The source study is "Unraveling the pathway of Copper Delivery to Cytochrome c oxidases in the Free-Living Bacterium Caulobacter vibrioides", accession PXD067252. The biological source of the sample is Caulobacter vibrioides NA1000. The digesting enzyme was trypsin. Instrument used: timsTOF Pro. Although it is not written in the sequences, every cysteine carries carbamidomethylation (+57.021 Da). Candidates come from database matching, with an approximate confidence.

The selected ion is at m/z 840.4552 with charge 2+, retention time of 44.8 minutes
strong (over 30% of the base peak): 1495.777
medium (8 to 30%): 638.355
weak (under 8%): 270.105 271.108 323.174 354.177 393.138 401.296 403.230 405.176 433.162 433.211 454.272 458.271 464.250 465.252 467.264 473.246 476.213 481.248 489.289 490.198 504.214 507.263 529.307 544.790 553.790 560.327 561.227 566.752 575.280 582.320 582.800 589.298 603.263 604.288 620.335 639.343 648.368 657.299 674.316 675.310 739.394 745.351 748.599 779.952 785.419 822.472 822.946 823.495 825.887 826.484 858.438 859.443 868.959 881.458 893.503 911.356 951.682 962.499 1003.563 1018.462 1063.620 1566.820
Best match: IAPGDYGLAALTATAFK [0.90]
Modified residues: none; Formula: C78H122N18O23; Error: +1.7 ppm; Explained intensity: 61%; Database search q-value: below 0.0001; Source protein: Guanine-hypoxanthine permease (CCNA_00186, A0A0H3C2Z3); Protein's organism: Caulobacter vibrioides; Measured neutral mass: 1678.896 Da
Interpreted peaks: 1495.777 is y15; 638.355 is y6; 1566.820 is y16; 822.472 is y8; 1063.620 is y11; 893.503 is y9; 674.316 is b7; 739.394 is y15-H2O++; 859.443 is b9 isotope; 858.438 is b9; 490.198 is internal PGDYG; 620.335 is y6-H2O; 403.230 is y8-NH3++